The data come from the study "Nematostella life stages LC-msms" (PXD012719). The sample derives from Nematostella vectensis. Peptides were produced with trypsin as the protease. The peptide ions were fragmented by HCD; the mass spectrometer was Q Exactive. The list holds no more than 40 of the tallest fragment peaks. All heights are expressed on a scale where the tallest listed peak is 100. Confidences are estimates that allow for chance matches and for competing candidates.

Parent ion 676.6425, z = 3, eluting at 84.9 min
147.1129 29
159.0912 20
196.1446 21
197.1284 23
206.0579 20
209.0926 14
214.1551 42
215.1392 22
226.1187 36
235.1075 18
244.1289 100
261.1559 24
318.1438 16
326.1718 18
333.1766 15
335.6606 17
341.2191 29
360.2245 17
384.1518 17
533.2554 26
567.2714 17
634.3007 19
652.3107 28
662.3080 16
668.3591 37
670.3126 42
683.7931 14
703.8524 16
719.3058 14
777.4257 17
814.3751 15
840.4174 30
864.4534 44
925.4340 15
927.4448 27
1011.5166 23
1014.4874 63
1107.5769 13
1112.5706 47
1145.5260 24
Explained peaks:
147.1129 → y1
333.1766 → y3
335.6606 → y6^2
384.1518 → b3-NH3
533.2554 → y5
652.3107 → y6-H2O
670.3126 → y6
719.3058 → b6-NH3
814.3751 → y15^2
840.4174 → y8
927.4448 → y9
1014.4874 → y10
1145.5260 → y11
Rank 1: [Carbamyl]-NKDFTSFMSSGIHAEGEK
Certainty: 0.50
Close rivals: none
Precursor neutral mass: 2026.906 Da